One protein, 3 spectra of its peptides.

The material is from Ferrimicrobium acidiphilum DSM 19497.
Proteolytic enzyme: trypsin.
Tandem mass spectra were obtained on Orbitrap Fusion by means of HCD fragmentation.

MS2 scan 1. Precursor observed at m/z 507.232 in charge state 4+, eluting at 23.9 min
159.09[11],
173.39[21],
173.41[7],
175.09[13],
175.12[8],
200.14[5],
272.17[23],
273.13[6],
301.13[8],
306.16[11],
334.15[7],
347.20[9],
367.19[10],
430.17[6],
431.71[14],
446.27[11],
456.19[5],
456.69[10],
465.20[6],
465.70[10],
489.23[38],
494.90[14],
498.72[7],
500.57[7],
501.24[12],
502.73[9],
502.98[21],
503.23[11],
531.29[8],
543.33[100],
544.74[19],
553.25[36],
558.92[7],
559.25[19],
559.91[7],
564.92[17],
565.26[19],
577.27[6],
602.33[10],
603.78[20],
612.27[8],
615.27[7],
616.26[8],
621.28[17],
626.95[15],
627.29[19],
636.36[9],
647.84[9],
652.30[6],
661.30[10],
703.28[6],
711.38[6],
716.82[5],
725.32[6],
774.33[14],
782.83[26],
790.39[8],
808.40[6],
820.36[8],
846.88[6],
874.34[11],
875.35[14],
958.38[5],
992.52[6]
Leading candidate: FWKDENTQDESEWRR
Probability: 99%
Alternatives: none found
Assigned peaks:
  175.12 y1
  367.19 y5^2
  431.71 y6^2
  489.23 y7^2
  553.25 y8^2
  603.78 y9^2
  725.32 y11^2
  782.83 y12^2
  846.88 y13^2
  564.92 y13^3
  626.95 y14^3
  334.15 b2
  820.36 b6
  544.74 y8-NH3^2
  716.82 y11-NH3^2
  774.33 y12-NH3^2
  306.16 a2
  502.73 precursor-H2O^4
  502.98 precursor-NH3^4
  559.25 int. WKDE
  159.09 Imm-W
  503.23 precursor-NH3^4 iso1
  565.26 y13^3 iso1
  627.29 y14^3 iso1
Another precursor seems to contribute: HYEWSNGTPVTAR, 3+, precursor 506.58. Ions: b2 301.13, y3 347.20, b3 430.17, y4 446.27, y5 543.33, b7 874.34

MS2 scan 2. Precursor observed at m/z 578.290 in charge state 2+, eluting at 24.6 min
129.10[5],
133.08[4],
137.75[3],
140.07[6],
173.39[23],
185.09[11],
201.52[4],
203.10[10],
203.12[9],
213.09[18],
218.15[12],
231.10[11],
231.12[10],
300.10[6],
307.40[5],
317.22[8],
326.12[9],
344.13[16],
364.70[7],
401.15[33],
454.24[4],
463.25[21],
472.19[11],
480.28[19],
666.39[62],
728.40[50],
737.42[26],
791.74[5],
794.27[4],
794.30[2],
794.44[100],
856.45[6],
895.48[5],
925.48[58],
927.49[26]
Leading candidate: ETMGASVYVAK
Probability: 99%
Alternatives: none found
Assigned peaks:
  218.15 y2
  317.22 y3
  480.28 y4
  666.39 y6
  737.42 y7
  794.44 y8
  925.48 y9
  463.25 y9^2
  231.10 b2
  129.10 y1-H2O
  454.24 y9-H2O^2
  213.09 b2-H2O
  344.13 b3-H2O
  401.15 b4-H2O
  472.19 b5-H2O
  203.10 a2

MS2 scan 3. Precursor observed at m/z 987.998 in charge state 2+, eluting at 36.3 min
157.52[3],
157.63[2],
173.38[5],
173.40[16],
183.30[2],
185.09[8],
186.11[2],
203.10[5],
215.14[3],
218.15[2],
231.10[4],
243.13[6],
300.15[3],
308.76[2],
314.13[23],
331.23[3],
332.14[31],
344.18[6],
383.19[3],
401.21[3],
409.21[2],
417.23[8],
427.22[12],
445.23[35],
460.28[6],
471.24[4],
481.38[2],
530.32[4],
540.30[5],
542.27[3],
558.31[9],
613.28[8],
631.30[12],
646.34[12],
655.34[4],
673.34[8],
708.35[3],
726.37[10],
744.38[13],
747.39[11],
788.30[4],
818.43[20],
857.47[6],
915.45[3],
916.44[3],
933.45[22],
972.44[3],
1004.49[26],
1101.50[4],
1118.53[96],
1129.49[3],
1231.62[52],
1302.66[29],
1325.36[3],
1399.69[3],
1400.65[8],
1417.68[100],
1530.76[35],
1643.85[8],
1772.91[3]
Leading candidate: TTELIDAINADATGEELAK
Probability: 99%
Alternatives: none found
Assigned peaks:
  218.15 y2
  331.23 y3
  460.28 y4
  646.34 y6
  747.39 y7
  818.43 y8
  933.45 y9
  1004.49 y10
  1118.53 y11
  1231.62 y12
  1302.66 y13
  1417.68 y14
  1530.76 y15
  1643.85 y16
  1772.91 y17
  203.10 b2
  332.14 b3
  445.23 b4
  558.31 b5
  673.34 b6
  744.38 b7
  857.47 b8
  915.45 y9-H2O
  916.44 y9-NH3
  1101.50 y11-NH3
  1400.65 y14-NH3
  185.09 b2-H2O
  314.13 b3-H2O
  427.22 b4-H2O
  540.30 b5-H2O
  655.34 b6-H2O
  726.37 b7-H2O
  417.23 a4
  530.32 a5
  215.14 int. EL-CO
  231.10 int. TE
  243.13 int. EL
  300.15 int. IDA
  344.18 int. TEL
  471.24 int. ELID

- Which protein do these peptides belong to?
  Crotonyl-CoA reductase (ccr, A0A0D8FTF6).

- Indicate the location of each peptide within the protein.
  TTELIDAINADATGEELAK (2-20), FWKDENTQDESEWRR (284-298), ETMGASVYVAK (321-331).

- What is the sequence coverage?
  Sequence coverage is 10% (45 of 454 residues).